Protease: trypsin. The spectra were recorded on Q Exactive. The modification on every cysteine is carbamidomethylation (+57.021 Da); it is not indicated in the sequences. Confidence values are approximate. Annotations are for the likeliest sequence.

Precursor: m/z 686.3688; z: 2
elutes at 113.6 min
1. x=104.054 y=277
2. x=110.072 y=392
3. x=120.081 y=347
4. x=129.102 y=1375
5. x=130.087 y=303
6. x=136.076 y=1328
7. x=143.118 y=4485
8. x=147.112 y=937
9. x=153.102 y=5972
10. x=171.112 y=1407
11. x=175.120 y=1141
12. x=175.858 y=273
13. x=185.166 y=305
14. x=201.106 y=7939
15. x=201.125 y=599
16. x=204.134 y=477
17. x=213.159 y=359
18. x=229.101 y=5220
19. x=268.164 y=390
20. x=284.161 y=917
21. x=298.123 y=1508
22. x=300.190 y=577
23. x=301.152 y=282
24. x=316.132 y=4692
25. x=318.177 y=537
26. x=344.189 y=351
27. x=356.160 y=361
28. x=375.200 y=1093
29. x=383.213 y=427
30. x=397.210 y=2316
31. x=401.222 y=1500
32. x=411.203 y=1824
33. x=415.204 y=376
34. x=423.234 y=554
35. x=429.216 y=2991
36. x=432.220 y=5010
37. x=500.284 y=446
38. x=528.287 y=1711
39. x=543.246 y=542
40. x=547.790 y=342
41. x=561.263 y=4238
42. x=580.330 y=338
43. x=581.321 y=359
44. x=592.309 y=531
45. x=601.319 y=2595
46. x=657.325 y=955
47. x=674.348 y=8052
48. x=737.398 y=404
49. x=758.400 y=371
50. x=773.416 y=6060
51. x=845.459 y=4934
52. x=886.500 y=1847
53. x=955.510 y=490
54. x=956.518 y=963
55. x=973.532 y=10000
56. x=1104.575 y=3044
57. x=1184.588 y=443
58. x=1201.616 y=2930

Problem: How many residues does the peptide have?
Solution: Residues: 14.

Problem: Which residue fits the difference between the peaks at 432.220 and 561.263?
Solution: Gap: 129.043 | Match: glutamate (E) | Residue mass: 129.043

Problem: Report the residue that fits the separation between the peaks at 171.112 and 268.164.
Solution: The difference is 97.052, which corresponds to proline (P), residue mass 97.053.

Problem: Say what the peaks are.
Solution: 147.112 -> y1 +K, 204.134 -> y2 +G, 318.177 -> y3 +N, 375.200 -> y4 +G, 432.220 -> y5 +G, 561.263 -> y6 +E, 674.348 -> y7 +L, 773.416 -> y8 +V, 886.500 -> y9 +L, 973.532 -> y10 +S, 1104.575 -> y11 +M, 1201.616 -> y12 +P, 601.319 -> y12++, 171.112 -> b2 +AV, 268.164 -> b3 +P, 129.102 -> y1-H2O, 130.087 -> y1-NH3, 301.152 -> y3-NH3, 543.246 -> y6-H2O, 657.325 -> y7-NH3, 955.510 -> y10-H2O, 1184.588 -> y12-NH3, 592.309 -> y12-H2O++, 153.102 -> b2-H2O, 143.118 -> a2, 185.166 -> int LV-CO, 201.106 -> int PM-CO, 201.125 -> int SL, 213.159 -> int LV, 229.101 -> int PM, 298.123 -> int PMS-H2O, 300.190 -> int SLV, 316.132 -> int PMS, 415.204 -> int VPMS, 429.216 -> int PMSL, 528.287 -> int PMSLV, 104.054 -> imm. M

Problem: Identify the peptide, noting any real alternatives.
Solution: AVPMSLVLEGGNGK (99%)

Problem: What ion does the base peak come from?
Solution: The signal at m/z 973.532 corresponds to y10, namely the last 10 residues (SLVLEGGNGK), charge 1+.

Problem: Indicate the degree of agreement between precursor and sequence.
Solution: Calculation gives m/z 686.3687, hence an error of +0.2 ppm.

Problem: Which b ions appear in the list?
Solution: b2 and b3.

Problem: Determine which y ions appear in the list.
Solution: y1, y2, y3, y4, y5, y6, y7, y8, y9, y10, y11 and y12.